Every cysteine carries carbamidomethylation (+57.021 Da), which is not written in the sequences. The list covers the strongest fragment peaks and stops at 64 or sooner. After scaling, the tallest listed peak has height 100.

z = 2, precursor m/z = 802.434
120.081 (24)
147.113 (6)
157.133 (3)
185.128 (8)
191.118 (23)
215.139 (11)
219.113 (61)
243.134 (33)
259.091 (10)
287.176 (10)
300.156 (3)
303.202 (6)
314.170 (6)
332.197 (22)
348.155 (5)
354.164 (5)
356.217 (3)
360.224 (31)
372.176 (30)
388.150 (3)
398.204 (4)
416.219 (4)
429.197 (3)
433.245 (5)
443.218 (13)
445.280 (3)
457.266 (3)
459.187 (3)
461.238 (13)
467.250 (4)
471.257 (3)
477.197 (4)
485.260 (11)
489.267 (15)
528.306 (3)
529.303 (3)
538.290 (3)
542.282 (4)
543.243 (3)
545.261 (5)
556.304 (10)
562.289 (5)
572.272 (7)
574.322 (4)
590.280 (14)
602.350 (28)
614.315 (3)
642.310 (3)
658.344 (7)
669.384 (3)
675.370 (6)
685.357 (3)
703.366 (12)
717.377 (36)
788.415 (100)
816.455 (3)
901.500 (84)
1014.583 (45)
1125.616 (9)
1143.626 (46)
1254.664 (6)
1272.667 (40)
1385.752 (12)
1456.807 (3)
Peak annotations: 147.113 is y(1), 303.202 is y(3), 360.224 is y(4), 489.267 is y(5), 602.350 is y(6), 717.377 is y(7), 788.415 is y(8), 901.500 is y(9), 1014.583 is y(10), 1143.626 is y(11), 1272.667 is y(12), 1385.752 is y(13), 219.113 is b(2), 332.197 is b(3), 461.238 is b(4), 590.280 is b(5), 703.366 is b(6), 816.455 is b(7), 471.257 is y(5)-18, 1125.616 is y(11)-18, 1254.664 is y(12)-18, 572.272 is b(5)-18, 685.357 is b(6)-18, 191.118 is a(2), 433.245 is a(4), 562.289 is a(5), 675.370 is a(6), 157.133 is internal AL-28, 185.128 is internal AL, 215.139 is internal LE-28, 243.134 is internal LE, 259.091 is internal EE, 300.156 is internal IAD, 314.170 is internal ALE, 354.164 is internal LEE-18, 356.217 is internal ELI, 372.176 is internal LEE, 429.197 is internal ADLE, 485.260 is internal LEEL, 120.081 is Imm-F
Shortlist:
- FALEELIADLEGGVK: firm
Theoretical neutral mass: 1602.8505 Da
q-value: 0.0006
Observed mass: 1602.853 Da

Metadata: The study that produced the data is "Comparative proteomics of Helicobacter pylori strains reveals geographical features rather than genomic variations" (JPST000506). The digest was prepared with trypsin.